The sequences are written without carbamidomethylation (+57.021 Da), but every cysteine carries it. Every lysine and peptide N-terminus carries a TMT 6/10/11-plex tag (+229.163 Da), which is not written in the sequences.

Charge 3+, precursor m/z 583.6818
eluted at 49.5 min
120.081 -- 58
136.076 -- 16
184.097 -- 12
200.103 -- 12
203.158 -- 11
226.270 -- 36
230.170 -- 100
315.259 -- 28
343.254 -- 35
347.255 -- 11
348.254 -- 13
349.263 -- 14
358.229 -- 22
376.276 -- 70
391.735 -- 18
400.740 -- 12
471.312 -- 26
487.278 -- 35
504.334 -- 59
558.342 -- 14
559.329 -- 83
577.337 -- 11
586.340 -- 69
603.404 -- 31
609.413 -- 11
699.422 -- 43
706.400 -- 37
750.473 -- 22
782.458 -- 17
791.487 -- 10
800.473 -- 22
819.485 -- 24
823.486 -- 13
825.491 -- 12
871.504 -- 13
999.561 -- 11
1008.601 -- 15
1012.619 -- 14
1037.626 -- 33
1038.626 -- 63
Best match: GAEVLTAQFVQK, 99%
Molecular formula: C74[13C]8H135N17[15N]2O22 | Monoisotopic mass: 1748.0238 Da | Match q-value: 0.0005 | Species: Homo sapiens | Residues the ladder does not order: G1-A2, E3-V4
Explained peaks:
120.081 -- 58 imm. F
136.076 -- 16 unknown
184.097 -- 12 unknown
200.103 -- 12 int. AQ
203.158 -- 11 unknown
226.270 -- 36 unknown
230.170 -- 100 intact tag
315.259 -- 28 unknown
343.254 -- 35 unknown
347.255 -- 11 unknown
348.254 -- 13 unknown
349.263 -- 14 unknown
358.229 -- 22 b2
376.276 -- 70 y1
391.735 -- 18 unknown
400.740 -- 12 unknown
471.312 -- 26 unknown
487.278 -- 35 unknown
504.334 -- 59 y2
558.342 -- 14 a4
559.329 -- 83 unknown
577.337 -- 11 unknown
586.340 -- 69 b4
603.404 -- 31 y3
609.413 -- 11 unknown
699.422 -- 43 b5
706.400 -- 37 unknown
750.473 -- 22 y4
782.458 -- 17 b6-H2O
791.487 -- 10 unknown
800.473 -- 22 b6
819.485 -- 24 unknown
823.486 -- 13 unknown
825.491 -- 12 unknown
871.504 -- 13 b7
999.561 -- 11 b8
1008.601 -- 15 unknown
1012.619 -- 14 unknown
1037.626 -- 33 unknown
1038.626 -- 63 unknown

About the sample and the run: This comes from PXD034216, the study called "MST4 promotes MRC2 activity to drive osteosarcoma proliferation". Species of origin: Homo sapiens. Experimental condition: strain: SaOS-2; material: osteosarcoma cells; tmt mix: MST4 overexpression and empty vector control, three replicates each. Enzyme: trypsin. Instrument used: Orbitrap Fusion. Fragmentation used: HCD.